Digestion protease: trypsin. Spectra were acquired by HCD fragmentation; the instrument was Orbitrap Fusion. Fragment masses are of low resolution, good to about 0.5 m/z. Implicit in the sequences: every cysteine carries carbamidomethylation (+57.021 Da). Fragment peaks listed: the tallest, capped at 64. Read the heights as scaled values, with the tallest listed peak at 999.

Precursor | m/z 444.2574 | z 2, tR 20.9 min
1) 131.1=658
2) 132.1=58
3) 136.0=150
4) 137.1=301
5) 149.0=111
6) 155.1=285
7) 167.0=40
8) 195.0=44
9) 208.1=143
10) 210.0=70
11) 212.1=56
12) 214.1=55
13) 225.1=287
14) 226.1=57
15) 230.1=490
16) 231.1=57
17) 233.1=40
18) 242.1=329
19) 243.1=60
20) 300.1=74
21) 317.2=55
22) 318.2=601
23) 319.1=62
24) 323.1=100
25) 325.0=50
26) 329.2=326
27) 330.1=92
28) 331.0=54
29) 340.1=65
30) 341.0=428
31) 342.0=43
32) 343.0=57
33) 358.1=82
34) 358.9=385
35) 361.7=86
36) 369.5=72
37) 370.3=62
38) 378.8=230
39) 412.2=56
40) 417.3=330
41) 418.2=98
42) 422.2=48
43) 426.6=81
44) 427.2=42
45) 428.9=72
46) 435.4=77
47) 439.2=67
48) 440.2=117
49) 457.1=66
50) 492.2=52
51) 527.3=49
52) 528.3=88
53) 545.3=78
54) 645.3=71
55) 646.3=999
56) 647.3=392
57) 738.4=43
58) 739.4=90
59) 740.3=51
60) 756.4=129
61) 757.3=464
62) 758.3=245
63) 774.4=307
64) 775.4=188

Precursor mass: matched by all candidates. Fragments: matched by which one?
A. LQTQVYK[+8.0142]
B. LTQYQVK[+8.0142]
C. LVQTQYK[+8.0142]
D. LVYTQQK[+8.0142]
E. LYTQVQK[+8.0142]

A
Number of matched b and y ions: 8 for A, 4 for B, 4 for C, 2 for D and 2 for E.

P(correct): 0.99
Interpreted peaks:
155.1 → y1
318.2 → y2
417.3 → y3
545.3 → y4
646.3 → y5
774.4 → y6
242.1 → b2
137.1 → y1-H2O
300.1 → y2-H2O
528.3 → y4-NH3
756.4 → y6-H2O
378.8 → y6-H2O++
225.1 → b2-NH3
214.1 → a2
435.4 → precursor-H2O++
136.0 → Y immonium
418.2 → y3 isotope
647.3 → y5 isotope
775.4 → y6 isotope